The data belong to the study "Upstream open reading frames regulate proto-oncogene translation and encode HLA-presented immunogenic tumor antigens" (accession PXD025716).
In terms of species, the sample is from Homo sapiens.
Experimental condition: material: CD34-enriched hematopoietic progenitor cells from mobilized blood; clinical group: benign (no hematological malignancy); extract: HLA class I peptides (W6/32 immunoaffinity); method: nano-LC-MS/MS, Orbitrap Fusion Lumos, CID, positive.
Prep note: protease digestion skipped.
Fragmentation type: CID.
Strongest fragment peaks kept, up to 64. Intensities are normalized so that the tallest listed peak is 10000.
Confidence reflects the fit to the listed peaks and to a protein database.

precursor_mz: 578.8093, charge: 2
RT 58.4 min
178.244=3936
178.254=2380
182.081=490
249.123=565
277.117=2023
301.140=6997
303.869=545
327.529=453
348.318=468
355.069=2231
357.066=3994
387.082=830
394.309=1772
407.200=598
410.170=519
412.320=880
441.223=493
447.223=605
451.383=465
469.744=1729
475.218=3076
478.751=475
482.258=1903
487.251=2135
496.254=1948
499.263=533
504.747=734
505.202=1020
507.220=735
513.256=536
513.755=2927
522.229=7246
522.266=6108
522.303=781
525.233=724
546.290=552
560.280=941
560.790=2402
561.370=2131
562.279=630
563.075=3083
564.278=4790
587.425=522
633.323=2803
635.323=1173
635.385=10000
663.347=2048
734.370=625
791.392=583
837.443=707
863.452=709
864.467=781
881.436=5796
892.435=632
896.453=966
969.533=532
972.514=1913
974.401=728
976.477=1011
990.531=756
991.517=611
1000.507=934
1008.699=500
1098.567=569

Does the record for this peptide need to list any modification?
Nope.

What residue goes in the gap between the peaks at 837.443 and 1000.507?
That is a gap of 163.064, so it matches tyrosine (Y) (residue mass 163.063).

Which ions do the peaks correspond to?
407.200 -> b3; 469.744 -> b7(2+); 504.747 -> b8-NH3(2+); 505.202 -> b4-NH3; 513.256 -> b8(2+); 522.229 -> b4; 522.303 -> y4; 635.385 -> y5; 837.443 -> y7; 1000.507 -> y8

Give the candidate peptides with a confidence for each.
RYSDIFRSL
Posterior probability: 99%
Probable second peptide in the scan: FEFTPKPEY (2+, m/z 579.28): 182.081 -> y1; 277.117 -> b2; 525.233 -> b4; 633.323 -> y5; 734.370 -> y6; 881.436 -> y7; 976.477 -> b8